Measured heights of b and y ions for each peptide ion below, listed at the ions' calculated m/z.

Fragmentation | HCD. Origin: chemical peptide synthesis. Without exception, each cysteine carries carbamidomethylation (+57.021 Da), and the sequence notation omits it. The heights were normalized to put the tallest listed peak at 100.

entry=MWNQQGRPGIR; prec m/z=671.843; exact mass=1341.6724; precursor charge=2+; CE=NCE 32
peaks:
175.119[100] [y1]
318.127[22] [b2]
432.170[7] [b3]
442.277[50] [y4]
456.262[6] [y8 2+]
499.735[3] [b8 2+]
513.284[10] [y9 2+]
560.229[6] [b4]
606.323[6] [y10 2+]
655.400[4] [y6]
688.287[4] [b5]
901.410[21] [b7]
1025.560[4] [y9]
1055.484[4] [b9]
1168.568[17] [b10]
//

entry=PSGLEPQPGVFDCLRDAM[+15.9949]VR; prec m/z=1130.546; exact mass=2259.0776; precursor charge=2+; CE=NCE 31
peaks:
175.119[41] [y1]
242.114[6] [b3]
274.187[4] [y2]
355.198[6] [b4]
484.240[40] [b5]
492.260[76] [y4]
607.287[5] [y5]
709.352[27] [b7]
776.374[7] [y13 2+]
888.930[100] [y15 2+]
953.451[6] [y16 2+]
1036.503[50] [y8]
1038.504[14] [y18 2+]
1109.563[19] [b11]
1224.589[35] [b12]
1768.832[13] [b16]
//

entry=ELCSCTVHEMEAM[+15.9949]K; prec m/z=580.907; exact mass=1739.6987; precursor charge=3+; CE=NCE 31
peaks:
147.113[31] [y1]
243.134[10] [b2]
294.148[19] [y2]
365.185[12] [y3]
446.189[16] [y7 2+]
494.228[5] [y4]
495.723[5] [y8 2+]
546.247[18] [y9 2+]
625.268[11] [y5]
626.262[40] [y10 2+]
669.778[100] [y11 2+]
749.793[80] [y12 2+]
754.311[21] [y6]
891.370[29] [y7]
990.438[12] [y8]
//